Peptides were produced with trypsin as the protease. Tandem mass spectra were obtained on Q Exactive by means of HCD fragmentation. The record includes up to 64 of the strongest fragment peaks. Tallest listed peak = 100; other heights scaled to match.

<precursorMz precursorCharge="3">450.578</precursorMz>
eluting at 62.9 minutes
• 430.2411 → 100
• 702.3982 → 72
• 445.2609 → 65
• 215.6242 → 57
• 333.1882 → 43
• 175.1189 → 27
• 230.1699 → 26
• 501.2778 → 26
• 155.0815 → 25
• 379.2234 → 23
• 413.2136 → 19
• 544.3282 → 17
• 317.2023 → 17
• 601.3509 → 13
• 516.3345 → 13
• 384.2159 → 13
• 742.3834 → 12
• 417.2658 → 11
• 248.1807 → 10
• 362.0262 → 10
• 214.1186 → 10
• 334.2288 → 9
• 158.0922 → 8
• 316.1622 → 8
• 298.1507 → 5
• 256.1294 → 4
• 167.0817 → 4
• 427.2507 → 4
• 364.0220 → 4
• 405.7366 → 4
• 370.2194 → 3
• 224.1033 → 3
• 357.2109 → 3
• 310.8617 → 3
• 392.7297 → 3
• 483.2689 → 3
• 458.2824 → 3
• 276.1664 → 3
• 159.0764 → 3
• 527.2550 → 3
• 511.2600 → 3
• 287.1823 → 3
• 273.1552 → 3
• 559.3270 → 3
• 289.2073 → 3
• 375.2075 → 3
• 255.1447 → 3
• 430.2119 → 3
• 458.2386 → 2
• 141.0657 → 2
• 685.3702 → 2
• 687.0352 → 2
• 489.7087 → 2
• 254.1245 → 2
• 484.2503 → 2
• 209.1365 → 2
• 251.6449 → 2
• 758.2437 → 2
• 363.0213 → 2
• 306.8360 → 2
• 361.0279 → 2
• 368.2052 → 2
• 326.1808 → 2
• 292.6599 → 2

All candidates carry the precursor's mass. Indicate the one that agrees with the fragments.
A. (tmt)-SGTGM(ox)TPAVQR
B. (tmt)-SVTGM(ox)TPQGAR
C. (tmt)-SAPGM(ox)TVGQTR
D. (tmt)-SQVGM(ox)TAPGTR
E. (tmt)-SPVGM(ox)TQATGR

Candidate D, (tmt)-SQVGM(ox)TAPGTR.

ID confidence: 90%
What each peak is: 175.12 is y1; 276.17 is y2; 333.19 is y3; 430.24 is y4; 215.62 is y4^2; 501.28 is y5; 317.20 is b1; 445.26 is b2; 544.33 is b3; 601.35 is b4; 158.09 is y1-NH3; 316.16 is y3-NH3; 413.21 is y4-NH3; 483.27 is y5-H2O; 484.25 is y5-NH3; 292.66 is y6-H2O^2; 742.38 is y8-CH4SO; 427.25 is b2-H2O; 289.21 is a1; 417.27 is a2; 516.33 is a3; 141.07 is internal GT-H2O; 155.08 is internal PG; 159.08 is internal GT; 256.13 is internal PGT; 230.17 is intact tag